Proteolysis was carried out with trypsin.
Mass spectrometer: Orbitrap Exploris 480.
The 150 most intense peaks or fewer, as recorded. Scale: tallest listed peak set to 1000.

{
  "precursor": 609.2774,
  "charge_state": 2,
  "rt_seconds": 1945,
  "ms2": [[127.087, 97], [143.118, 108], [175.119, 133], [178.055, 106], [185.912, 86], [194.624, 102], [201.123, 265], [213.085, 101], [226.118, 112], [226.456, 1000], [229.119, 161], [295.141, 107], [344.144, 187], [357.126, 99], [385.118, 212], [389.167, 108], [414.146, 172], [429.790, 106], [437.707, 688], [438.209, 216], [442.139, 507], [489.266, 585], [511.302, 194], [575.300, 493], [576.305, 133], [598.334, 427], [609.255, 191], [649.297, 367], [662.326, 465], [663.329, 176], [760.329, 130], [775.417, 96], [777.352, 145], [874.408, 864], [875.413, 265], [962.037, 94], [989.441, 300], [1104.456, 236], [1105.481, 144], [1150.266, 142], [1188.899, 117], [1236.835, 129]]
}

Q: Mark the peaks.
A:
- a2, 201.123
- internal DP, 213.085
- internal PQ, 226.118
- b2, 229.119
- b3, 344.144
- y8 2+, 437.707
- y8 2+ 13C, 438.209
- y5, 489.266
- y6, 649.297
- y7-NH3, 760.329
- y7, 777.352
- y8, 874.408
- y8 13C, 875.413
- y9, 989.441
- y10, 1104.456

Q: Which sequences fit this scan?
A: IDDPQC(cam)PSGTK (near certain, 99%)

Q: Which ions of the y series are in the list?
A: y5, y6, y7, y8, y9 and y10.